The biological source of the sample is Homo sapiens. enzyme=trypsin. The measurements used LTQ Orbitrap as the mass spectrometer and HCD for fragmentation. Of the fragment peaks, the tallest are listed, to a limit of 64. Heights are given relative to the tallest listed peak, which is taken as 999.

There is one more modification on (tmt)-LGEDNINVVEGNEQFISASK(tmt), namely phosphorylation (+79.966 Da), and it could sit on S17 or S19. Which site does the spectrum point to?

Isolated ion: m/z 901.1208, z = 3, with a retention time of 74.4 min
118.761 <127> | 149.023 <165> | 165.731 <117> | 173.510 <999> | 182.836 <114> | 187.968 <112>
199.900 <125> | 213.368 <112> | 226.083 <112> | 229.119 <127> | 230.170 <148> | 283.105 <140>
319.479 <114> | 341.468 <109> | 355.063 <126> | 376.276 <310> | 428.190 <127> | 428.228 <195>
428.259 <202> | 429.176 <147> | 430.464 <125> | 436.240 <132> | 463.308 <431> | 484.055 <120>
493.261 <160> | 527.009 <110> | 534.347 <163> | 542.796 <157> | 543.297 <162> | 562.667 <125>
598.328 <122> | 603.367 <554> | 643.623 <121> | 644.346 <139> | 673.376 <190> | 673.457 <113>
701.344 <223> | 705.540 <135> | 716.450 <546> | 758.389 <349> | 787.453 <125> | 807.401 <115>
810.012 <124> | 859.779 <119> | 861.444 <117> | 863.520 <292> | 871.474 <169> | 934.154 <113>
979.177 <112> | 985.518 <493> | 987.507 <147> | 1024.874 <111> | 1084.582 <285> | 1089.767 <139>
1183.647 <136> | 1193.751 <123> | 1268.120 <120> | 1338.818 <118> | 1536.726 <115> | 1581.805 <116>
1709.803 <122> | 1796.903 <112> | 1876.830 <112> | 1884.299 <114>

The modification is placed on S17, which gives (tmt)-LGEDNINVVEGNEQFIS(ph)ASK(tmt). S17 accounts for y_2 at 463.308 and y_3 at 534.347, which S19 cannot do.

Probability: 99%
Peak labels: cleaved tag = 230.170, y_1 = 376.276, internal GNEQ = 429.176, y_2 = 463.308, y_3 = 534.347, y_4-H3PO4 = 603.367, b_4 = 644.346, y_4 = 701.344, y_5-H3PO4 = 716.450, b_5 = 758.389, y_6-H3PO4 = 863.520, b_6 = 871.474, b_7 = 985.518, b_8 = 1084.582, b_9 = 1183.647